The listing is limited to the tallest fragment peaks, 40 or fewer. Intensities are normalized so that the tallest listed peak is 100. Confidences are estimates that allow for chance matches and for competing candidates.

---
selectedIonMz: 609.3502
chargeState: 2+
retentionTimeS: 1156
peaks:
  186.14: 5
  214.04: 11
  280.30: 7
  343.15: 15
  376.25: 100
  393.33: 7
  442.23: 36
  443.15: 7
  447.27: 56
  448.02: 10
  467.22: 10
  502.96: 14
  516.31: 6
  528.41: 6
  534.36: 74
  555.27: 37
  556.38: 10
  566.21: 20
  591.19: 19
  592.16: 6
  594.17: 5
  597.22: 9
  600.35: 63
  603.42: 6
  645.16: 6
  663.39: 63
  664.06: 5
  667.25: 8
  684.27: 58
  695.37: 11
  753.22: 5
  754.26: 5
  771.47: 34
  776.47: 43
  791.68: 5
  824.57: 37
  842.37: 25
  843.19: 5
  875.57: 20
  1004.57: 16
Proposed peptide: NVEVIESAK[TMT6plex] (confident)
Modifications: a TMT 6/10/11-plex tag on K9 | Calculated monoisotopic mass: 1216.6866 Da | Precursor mass error: -0.6 ppm | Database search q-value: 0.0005 | Organism: Mus musculus | Precursor neutral mass: 1216.686 Da | Residues whose order the peaks leave open: N1-V2
Peaks accounted for: y1 +K[TMT6plex] (376.25) | y2 +A (447.27) | y3 +S (534.36) | y4 +E (663.39) | y5 +I (776.47) | y6 +V (875.57) | y7 +E (1004.57) | y7²⁺ (502.96) | b2 +NV (214.04) | b3 +E (343.15) | b4 +V (442.23) | b5 +I (555.27) | b6 +E (684.27) | b7 +S (771.47) | b8 +A (842.37) | y3-H2O (516.31) | b6-NH3 (667.25) | b7-H2O (753.22) | b7-NH3 (754.26) | a2 (186.14) | p-H2O²⁺ (600.35) | b4 M+1 (443.15) | b5 M+1 (556.38) | b8 M+1 (843.19)

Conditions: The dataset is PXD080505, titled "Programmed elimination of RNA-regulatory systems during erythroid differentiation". Species listed for the study: Homo sapiens and Mus musculus. The protease here was trypsin. Peptide fragmentation: CID. Low-resolution MS/MS; allow 0.5 m/z on fragment masses.